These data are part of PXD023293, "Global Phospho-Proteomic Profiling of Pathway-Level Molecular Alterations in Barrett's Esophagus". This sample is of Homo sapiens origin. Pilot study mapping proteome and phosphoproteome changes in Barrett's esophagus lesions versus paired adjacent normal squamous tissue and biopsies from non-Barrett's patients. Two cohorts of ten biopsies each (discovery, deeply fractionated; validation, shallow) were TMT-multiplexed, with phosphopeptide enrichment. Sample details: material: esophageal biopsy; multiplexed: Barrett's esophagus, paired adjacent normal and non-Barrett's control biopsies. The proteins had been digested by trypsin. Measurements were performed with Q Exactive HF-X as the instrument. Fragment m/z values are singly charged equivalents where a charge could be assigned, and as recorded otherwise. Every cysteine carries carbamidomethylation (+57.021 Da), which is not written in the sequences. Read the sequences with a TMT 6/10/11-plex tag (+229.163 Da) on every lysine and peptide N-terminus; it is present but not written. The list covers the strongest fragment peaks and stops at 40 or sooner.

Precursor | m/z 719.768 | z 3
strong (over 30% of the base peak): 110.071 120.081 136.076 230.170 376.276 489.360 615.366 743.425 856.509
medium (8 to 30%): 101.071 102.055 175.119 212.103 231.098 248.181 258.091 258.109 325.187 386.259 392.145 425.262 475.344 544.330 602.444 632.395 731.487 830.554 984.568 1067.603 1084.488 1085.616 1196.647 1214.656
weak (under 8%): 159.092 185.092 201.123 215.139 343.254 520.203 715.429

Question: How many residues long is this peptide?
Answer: The peptide has 15 residues.

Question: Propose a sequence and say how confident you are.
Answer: ISNAQLQTELVEILK, very high, 99%

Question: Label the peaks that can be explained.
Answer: y1 = 376.28, y2 = 489.36, y3 = 602.44, y4 = 731.49, y5 = 830.55, b1 = 343.25, b3 = 544.33, b4 = 615.37, b5 = 743.43, b6 = 856.51, b7 = 984.57, b8 = 1085.62, b9 = 1214.66, b8-H2O = 1067.60, b9-H2O = 1196.65, a5 = 715.43, int TE = 231.10, imm Q = 101.07, imm E = 102.06, tag ion = 230.17

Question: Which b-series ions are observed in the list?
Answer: b1, b3, b4, b5, b6, b7, b8 and b9.

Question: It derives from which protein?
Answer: Cullin-5 (CUL5, Q93034), residues 729 to 743.

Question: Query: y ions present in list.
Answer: y1, y2, y3, y4 and y5.